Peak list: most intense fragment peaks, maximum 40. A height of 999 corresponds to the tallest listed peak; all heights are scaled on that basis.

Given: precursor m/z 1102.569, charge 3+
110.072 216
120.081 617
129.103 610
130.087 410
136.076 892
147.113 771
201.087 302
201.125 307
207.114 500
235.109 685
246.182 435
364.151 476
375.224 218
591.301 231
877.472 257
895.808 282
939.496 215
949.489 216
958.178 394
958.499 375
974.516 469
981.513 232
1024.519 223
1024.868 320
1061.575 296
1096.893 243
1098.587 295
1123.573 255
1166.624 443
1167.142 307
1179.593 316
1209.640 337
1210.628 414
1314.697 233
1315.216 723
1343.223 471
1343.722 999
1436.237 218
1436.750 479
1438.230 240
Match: YAEAGEGPISHLATTALQRYDLPFITDEVK
ID confidence: fairly high
Lower-ranked matches: none in contention
Mods: none
Elemental formula: C149H229N37O48
Protein: Microsomal triglyceride transfer protein large subunit (MTTP, P55157)
Position in protein: 492-521
Precursor neutral mass: 3304.685 Da
Assignments:
- y1, 147.113
- y2, 246.182
- y3, 375.224
- y5, 591.301
- y21²⁺, 1209.640
- y23²⁺, 1314.697
- y24²⁺, 1343.223
- y26²⁺, 1436.237
- y27³⁺, 981.513
- b2, 235.109
- b3, 364.151
- b22²⁺, 1179.593
- y1-H2O, 129.103
- y1-NH3, 130.087
- a2, 207.114
- prec-NH3³⁺, 1096.893
- int(AE), 201.087
- int(IS), 201.125
- imm H, 110.072
- imm F, 120.081
- imm Y, 136.076
- y24²⁺ iso1, 1343.722
- y26²⁺ iso1, 1436.750

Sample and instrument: Sample source (organism): Homo sapiens. Conditions of this sample: method: Q Exactive, LC-MS/MS. The protease here was trypsin. Fragmented using HCD.